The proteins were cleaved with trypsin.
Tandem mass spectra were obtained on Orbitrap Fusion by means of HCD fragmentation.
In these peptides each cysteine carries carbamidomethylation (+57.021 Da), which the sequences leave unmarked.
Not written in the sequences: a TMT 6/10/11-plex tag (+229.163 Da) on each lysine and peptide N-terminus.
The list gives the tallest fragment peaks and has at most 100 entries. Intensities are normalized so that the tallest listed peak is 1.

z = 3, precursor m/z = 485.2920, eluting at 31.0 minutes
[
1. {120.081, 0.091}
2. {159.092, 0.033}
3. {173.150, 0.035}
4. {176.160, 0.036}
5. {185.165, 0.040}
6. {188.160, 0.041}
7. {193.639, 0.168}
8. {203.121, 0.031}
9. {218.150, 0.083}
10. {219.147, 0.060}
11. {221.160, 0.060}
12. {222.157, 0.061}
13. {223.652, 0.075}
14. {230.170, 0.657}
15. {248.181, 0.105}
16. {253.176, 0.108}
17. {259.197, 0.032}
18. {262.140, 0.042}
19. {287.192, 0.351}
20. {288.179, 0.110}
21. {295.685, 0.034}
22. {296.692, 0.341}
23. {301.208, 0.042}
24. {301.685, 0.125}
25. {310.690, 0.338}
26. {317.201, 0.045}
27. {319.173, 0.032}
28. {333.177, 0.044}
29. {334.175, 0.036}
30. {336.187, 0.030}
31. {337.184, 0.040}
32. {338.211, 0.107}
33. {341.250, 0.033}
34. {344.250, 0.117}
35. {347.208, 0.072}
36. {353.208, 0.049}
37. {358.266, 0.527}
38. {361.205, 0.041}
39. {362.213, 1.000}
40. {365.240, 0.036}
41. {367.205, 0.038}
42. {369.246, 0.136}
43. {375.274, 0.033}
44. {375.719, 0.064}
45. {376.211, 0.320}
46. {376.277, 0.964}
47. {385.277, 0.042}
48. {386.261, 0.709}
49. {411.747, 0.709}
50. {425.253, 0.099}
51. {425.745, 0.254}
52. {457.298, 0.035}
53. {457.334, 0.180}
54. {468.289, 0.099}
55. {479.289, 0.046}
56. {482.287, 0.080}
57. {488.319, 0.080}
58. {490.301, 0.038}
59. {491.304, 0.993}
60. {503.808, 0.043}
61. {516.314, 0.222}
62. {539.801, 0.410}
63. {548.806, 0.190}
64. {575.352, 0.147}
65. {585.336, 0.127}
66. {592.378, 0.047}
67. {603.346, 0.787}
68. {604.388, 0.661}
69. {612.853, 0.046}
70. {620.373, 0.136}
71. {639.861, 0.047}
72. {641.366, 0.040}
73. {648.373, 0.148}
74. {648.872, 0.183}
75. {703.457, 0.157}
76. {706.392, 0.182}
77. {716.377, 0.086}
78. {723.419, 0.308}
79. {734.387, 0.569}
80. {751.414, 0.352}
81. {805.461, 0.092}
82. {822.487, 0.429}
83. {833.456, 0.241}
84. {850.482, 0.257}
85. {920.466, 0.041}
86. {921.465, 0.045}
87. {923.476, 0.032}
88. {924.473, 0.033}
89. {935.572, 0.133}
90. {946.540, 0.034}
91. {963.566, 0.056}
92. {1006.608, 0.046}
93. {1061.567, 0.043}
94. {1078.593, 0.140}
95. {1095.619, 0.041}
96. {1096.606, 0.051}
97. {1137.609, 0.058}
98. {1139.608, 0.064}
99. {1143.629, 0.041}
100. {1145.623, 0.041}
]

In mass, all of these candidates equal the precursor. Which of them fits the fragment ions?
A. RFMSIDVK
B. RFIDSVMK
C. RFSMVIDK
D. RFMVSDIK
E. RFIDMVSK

C.

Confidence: 99%
Ions assigned:
| m/z | ion |
|---|---|
| 491.304 | y(2) |
| 376.277 | y(1) |
| 603.346 | b(3)-NH3 |
| 604.388 | y(3) |
| 230.170 | intact tag |
| 734.387 | b(4)-NH3 |
| 358.266 | y(1)-H2O |
| 822.487 | a(5) |
| 539.801 | b(7)++ |
| 751.414 | b(4) |
| 310.690 | b(3)++ |
| 376.211 | b(4)++ |
| 723.419 | a(4) |
| 850.482 | b(5) |
| 425.745 | b(5)++ |
| 833.456 | b(5)-NH3 |
| 516.314 | b(2)-NH3 |
| 193.639 | b(1)++ |
| 703.457 | y(4) |
| 1078.593 | b(7) |
| 620.373 | b(3) |
| 935.572 | a(6) |
| 301.685 | b(3)-H2O++ |
| 120.081 | immonium F |
| 482.287 | b(6)++ |
| 963.566 | b(6) |
| 592.378 | a(3) |
| 479.289 | precursor-H2O+++ |
| 1061.567 | b(7)-NH3 |
| 367.205 | b(4)-H2O++ |
| 946.540 | b(6)-NH3 |